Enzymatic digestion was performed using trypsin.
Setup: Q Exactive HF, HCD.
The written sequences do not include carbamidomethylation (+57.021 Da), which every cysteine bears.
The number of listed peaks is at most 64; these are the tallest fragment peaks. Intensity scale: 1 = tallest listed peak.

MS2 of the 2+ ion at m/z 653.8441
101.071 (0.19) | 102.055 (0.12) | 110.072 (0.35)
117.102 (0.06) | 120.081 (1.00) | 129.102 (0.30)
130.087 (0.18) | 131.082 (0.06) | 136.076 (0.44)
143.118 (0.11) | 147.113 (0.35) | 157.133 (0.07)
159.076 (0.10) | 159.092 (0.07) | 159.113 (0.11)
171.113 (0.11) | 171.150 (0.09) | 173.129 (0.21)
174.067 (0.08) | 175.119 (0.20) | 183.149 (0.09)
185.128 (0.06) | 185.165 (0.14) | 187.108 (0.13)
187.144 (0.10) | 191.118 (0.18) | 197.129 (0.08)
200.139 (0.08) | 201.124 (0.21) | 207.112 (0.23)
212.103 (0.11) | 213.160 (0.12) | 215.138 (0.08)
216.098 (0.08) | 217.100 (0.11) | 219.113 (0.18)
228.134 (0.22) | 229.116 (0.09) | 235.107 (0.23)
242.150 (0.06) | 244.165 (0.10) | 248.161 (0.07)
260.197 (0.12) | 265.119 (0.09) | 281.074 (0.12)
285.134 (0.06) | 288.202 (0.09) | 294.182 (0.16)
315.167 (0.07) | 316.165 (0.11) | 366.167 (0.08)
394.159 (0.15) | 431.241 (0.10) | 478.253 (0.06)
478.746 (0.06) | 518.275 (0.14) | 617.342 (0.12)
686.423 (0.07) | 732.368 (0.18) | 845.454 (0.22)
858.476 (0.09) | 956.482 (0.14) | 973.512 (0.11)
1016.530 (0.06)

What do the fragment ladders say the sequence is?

The neutral mass is 1305.674 Da for the 2+ precursor at m/z 653.8441.

The y ions, taken from the C-terminus, build up from water plus a proton (19.018):
y1 147.113: +128.095 = K
y2 294.182: +147.069 = F
y3 431.241: +137.059 = H
y4 518.275: +87.034 = S
y5 617.342: +99.067 = V
y6 732.368: +115.026 = D
y7 845.454: +113.086 = L/I
y8 973.512: +128.058 = Q
Difference between MH+ and the last y ion: 333.17 = an unassigned stretch

Putting the steps together: {333.17}QLDVSHFK. This is not a full sequence. L = Leu or Ile.

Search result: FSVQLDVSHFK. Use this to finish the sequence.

FSV weighs 333.169, for the gap of 333.17.
Whole peptide: calculated 1305.672 Da, measured 1305.674.

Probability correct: 0.99
Interpreted peaks:
immonium Q 101.071
immonium H 110.072
immonium F 120.081
y1-H2O 129.102
y1-NH3 130.087
y1 147.113
internal SV-CO 159.113
internal SV 187.108
internal VQ-CO 200.139
internal LD-CO 201.124
a2 207.112
b2-H2O 217.100
internal VQ 228.134
internal LD 229.116
b2 235.107
internal QL 242.150
internal HF 285.134
y2 294.182
internal SVQ 315.167
b3-H2O 316.165
y3 431.241
y8-H2O++ 478.253
y8-NH3++ 478.746
y4 518.275
y5 617.342
y6 732.368
y7 845.454
y8-NH3 956.482
y8 973.512